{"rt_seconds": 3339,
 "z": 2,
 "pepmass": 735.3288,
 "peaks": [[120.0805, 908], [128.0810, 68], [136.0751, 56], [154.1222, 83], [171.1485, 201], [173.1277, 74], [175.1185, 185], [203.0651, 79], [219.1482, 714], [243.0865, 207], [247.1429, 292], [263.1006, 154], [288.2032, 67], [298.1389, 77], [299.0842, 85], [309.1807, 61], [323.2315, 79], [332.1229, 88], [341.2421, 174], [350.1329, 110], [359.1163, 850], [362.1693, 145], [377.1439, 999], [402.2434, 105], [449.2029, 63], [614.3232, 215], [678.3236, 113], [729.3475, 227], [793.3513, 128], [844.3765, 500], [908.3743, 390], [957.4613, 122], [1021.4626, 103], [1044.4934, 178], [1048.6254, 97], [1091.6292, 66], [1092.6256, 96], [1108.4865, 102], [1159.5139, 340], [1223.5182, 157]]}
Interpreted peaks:
120.08: F immonium
175.12: y1+
219.15: a2+
247.14: b2+
288.20: y2+
332.12: FDS-H2O internal
350.13: FDS internal
362.17: b3+
402.24: y3+
449.20: b4+
614.32: y5-CH4SO+
678.32: y5+
729.35: y6-CH4SO+
793.35: y6+
844.38: y7-CH4SO+
908.37: y7+
957.46: y8-CH4SO+
1021.46: y8+
1044.49: y9-CH4SO+
1108.49: y9+
1159.51: y10-CH4SO+
1223.52: y10+
Candidate: VFDSLN[Deamidated]DM[Oxidation]ENLR (very high)
Modified residues: deamidation on N6 and oxidation on M8
Formula: C61H96N16O24S
Monoisotopic mass: 1468.6504 Da
Mass error: -5.0 ppm
Explained intensity: 60%
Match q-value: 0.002
Observed mass: 1468.643 Da
Order not shown by the fragments: V1-F2, M8-E9

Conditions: The proteins were cleaved with trypsin.